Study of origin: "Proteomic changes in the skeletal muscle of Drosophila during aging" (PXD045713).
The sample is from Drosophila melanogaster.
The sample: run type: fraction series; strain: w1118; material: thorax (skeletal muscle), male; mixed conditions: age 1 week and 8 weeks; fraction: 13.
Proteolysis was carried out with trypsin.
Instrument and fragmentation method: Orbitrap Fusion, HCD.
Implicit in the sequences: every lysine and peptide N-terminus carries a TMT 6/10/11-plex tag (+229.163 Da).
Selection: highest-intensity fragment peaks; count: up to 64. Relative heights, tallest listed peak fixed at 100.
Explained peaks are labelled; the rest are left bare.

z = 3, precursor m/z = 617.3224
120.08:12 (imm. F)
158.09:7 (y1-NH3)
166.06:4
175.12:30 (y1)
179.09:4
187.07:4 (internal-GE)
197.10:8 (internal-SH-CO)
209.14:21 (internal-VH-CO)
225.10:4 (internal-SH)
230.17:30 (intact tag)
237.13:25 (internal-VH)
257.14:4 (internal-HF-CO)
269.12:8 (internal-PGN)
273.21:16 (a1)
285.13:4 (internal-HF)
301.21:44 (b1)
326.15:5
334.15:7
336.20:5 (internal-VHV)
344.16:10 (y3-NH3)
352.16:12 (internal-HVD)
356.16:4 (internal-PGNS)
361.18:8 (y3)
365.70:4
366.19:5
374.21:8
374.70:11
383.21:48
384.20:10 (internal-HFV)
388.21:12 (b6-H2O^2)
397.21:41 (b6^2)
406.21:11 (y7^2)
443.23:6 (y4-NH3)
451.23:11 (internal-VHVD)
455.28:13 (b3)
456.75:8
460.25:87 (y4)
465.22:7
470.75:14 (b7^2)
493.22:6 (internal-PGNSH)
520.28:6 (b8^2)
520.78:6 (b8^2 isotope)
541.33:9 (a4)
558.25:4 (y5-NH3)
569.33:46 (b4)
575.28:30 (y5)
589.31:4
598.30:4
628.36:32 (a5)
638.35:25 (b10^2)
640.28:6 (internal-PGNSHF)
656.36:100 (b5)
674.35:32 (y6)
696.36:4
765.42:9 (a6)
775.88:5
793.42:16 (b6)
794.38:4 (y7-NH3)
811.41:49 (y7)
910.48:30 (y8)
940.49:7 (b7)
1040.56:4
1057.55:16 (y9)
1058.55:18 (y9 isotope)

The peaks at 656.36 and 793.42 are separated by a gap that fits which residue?
Gap: 137.06 | Match: histidine (H) | Residue mass: 137.06

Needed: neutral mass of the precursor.
Subtract 1.00728 from the m/z and multiply the result by 3: 1848.945 Da.

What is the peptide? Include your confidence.
- APGNSHFVHVDVGER	99%